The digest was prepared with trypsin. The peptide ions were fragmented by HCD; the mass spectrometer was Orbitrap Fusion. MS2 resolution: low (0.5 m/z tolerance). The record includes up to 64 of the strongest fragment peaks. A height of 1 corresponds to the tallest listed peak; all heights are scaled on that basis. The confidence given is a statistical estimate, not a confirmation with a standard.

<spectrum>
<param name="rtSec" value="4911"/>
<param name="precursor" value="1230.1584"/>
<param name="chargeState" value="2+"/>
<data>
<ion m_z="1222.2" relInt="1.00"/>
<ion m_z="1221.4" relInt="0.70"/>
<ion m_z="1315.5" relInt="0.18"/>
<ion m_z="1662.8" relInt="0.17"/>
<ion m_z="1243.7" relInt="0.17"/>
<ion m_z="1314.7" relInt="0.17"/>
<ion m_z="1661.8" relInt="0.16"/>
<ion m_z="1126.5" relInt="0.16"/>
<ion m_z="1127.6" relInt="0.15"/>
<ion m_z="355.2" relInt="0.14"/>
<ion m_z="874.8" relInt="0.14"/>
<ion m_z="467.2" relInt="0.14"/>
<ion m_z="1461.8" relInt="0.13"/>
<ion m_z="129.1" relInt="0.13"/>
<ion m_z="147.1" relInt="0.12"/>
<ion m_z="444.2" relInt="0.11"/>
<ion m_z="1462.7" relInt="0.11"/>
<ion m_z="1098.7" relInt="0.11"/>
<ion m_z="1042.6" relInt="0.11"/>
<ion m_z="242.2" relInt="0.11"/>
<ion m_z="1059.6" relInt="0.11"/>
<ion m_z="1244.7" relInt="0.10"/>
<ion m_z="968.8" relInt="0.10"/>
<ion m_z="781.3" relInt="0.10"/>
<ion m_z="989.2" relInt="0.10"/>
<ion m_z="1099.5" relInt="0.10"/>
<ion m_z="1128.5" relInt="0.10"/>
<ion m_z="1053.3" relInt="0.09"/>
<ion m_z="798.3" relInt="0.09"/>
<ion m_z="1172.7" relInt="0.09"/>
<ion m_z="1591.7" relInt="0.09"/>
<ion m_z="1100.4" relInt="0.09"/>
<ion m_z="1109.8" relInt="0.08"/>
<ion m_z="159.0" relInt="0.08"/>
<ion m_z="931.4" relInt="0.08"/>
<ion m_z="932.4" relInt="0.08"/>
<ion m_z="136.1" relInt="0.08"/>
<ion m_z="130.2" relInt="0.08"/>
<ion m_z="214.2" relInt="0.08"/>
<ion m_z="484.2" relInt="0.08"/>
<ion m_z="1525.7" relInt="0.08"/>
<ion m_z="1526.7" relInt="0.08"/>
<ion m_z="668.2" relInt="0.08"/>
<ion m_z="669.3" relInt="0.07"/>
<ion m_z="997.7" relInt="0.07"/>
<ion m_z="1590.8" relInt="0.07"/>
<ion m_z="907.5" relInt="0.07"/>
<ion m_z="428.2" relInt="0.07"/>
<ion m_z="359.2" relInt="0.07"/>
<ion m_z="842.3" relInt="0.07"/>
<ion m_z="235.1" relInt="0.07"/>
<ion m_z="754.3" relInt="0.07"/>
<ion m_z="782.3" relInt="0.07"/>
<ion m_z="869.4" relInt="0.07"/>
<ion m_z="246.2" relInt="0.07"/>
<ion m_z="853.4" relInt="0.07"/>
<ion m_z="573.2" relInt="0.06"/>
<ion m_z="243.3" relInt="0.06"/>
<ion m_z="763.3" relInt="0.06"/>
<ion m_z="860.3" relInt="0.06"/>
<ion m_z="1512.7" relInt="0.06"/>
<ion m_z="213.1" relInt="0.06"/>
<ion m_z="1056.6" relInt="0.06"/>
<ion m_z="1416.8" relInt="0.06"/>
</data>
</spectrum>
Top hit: QLLESNIAEFAALQATREDIVK, probability 0.99
Modified residues: none; Molecular formula: C108H179N29O36; Error: -1.8 ppm; Precursor neutral mass: 2458.302 Da; Stretches of unproven order: Q1-L2, S5-I7, A15-D19
Labelled peaks:
147.1  y(1)
246.2  y(2)
359.2  y(3)
931.4  y(8)
1059.6  y(9)
1172.7  y(10)
1243.7  y(11)
1314.7  y(12)
1461.8  y(13)
1590.8  y(14)
1661.8  y(15)
1053.3  y(19)^2
1109.8  y(20)^2
242.2  b(2)
355.2  b(3)
484.2  b(4)
798.3  b(7)
869.4  b(8)
129.1  y(1)-H2O
1042.6  y(9)-NH3
467.2  b(4)-NH3
668.2  b(6)-NH3
781.3  b(7)-NH3
214.2  a(2)
1221.4  parent-H2O^2
782.3  b(7)-NH3 isotope
1244.7  y(11) isotope
1462.7  y(13) isotope
1591.7  y(14) isotope
1662.8  y(15) isotope